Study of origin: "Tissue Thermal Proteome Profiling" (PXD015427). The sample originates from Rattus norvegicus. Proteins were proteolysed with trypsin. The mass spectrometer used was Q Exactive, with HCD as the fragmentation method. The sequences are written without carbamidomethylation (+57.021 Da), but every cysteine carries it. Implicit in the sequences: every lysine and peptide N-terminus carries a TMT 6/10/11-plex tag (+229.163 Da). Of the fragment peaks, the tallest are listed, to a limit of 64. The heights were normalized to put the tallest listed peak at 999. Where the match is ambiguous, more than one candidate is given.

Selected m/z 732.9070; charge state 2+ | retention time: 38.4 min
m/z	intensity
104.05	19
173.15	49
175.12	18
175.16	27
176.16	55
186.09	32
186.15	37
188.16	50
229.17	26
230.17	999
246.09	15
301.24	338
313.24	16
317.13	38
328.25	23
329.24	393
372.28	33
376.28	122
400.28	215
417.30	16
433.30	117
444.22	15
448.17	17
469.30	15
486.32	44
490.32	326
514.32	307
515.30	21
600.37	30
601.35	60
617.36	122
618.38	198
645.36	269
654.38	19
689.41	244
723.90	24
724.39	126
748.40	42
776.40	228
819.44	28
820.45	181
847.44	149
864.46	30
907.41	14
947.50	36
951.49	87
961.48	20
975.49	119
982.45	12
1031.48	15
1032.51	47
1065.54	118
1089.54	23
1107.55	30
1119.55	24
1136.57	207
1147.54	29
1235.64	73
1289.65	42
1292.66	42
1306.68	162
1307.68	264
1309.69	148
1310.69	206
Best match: VANMMAQGGK [0.99]
Mods: only the fixed ones; Elemental formula: C56[13C]8H111N15[15N]2O17S2; Calculated monoisotopic mass: 1463.7994 Da; Precursor mass error: +0.0 ppm; Bond coverage: 9 of 9; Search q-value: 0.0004; Precursor neutral mass: 1463.799 Da
Interpreted peaks:
| m/z | ion |
|---|---|
| 104.05 | imm M |
| 186.09 | int AN |
| 230.17 | intact tag |
| 246.09 | int NM |
| 301.24 | a1 |
| 317.13 | int ANM |
| 329.24 | b1 |
| 372.28 | a2 |
| 376.28 | y1 |
| 400.28 | b2 |
| 433.30 | y2 |
| 448.17 | int ANMM |
| 486.32 | a3 |
| 490.32 | y3 |
| 514.32 | b3 |
| 600.37 | y4-18 |
| 601.35 | y4-17 |
| 617.36 | a4 |
| 618.38 | y4 |
| 645.36 | b4 |
| 689.41 | y5 |
| 723.90 | prec-18^2+ |
| 724.39 | prec-17^2+ |
| 748.40 | a5 |
| 776.40 | b5 |
| 819.44 | a6 |
| 820.45 | y6 |
| 847.44 | b6 |
| 947.50 | a7 |
| 951.49 | y7 |
| 975.49 | b7 |
| 1032.51 | b8 |
| 1065.54 | y8 |
| 1089.54 | b9 |
| 1119.55 | y9-17 |
| 1136.57 | y9 |